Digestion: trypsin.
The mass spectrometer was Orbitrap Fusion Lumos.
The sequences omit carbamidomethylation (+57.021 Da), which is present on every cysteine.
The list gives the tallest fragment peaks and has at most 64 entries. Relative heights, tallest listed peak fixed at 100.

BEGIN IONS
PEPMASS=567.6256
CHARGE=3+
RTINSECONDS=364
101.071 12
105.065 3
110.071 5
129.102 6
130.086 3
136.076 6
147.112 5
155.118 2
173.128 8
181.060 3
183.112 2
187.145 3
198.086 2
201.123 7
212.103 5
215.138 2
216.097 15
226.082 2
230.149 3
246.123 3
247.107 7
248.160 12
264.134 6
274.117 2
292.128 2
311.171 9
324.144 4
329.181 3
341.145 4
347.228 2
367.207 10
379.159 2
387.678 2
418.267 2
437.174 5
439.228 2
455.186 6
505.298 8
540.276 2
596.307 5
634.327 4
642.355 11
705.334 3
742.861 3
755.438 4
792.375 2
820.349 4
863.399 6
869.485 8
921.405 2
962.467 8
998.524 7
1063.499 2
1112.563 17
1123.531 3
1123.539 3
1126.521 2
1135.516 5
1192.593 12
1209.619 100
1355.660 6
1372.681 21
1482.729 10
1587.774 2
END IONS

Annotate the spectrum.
{"y1": 147.112, "y2": 248.160, "y3": 347.228, "y4": 418.267, "y5": 505.298, "y6": 642.355, "y7": 755.438, "y8": 869.485, "y9": 998.524, "y10": 1112.563, "y11": 1209.619, "y12": 1372.681, "y14": 1587.774, "b2": 201.123, "b3": 329.181, "y1-H2O": 129.102, "y1-NH3": 130.086, "y2-H2O": 230.149, "y11-NH3": 1192.593, "y11-H2O^2+": 596.307, "y12-NH3": 1355.660, "y13-H2O": 1482.729, "b2-H2O": 183.112, "b3-H2O": 311.171, "a2": 173.128, "int. SQ-H2O": 198.086, "int. PN": 212.103, "int. SQ": 216.097, "int. QY-CO": 264.134, "int. QY": 292.128, "int. PNE": 341.145, "int. SQY": 379.159, "int. PNEN": 455.186, "int. PNENLH": 705.334, "imm(Q)": 101.071, "imm(H)": 110.071, "imm(Y)": 136.076}

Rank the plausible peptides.
1) LSQYPNENLHSAVTK	high

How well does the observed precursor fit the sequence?
Calculated m/z 567.6249 implies an error of +1.2 ppm.

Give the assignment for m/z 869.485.
m/z 869.485 is y8: the last 8 residues (NLHSAVTK), charge 1+.

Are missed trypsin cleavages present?
No missed sites.